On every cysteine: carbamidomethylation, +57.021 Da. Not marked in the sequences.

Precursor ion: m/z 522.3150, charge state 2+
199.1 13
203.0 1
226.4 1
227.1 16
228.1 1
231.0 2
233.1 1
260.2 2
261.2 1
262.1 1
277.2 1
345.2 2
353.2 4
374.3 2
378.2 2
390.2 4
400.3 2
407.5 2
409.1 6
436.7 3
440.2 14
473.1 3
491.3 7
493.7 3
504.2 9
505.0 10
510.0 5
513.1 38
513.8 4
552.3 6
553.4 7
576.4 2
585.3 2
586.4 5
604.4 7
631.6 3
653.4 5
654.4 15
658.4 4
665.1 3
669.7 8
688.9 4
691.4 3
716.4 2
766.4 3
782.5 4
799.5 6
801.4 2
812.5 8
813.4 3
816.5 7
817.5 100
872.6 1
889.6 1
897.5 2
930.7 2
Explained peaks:
353.2 → y3 +PTK(+8.01)
440.2 → y4 +S
553.4 → y5 +L
654.4 → y6 +T
817.5 → y7 +Y
930.7 → y8 +I
227.1 → b2 +II
390.2 → b3 +Y
491.3 → b4 +T
604.4 → b5 +L
691.4 → b6 +S
889.6 → b8 +PT
799.5 → y7-H2O
586.4 → b5-H2O
199.1 → a2
576.4 → a5
513.1 → precursor-H2O 2+
Possible identities:
#1 IIYTLSPTK(+8.01) | 99%
Modified residues: a heavy SILAC label on K9
Molecular formula: C43[13C]6H82N8[15N]2O14
Mass error: +0.0 ppm
Protein: Poly(ribitol-phosphate) beta-N-acetylglucosaminyltransferase TarS (tarS, A0A0H3JPC6)
Position in protein: 148-156
Measured neutral mass: 1042.615 Da

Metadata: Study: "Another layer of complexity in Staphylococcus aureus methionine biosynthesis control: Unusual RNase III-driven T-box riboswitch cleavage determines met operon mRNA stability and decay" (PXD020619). Sampled organism(s): Staphylococcus aureus subsp. aureus str. Newman. Sample details: strain: Newman; material: cells; medium: chemically defined medium without methionine; treatment: methionine addition after methionine deprivation; dose: 10 mM methionine. Protease for the digest: trypsin. Expect fragment mass errors of up to 0.5 m/z.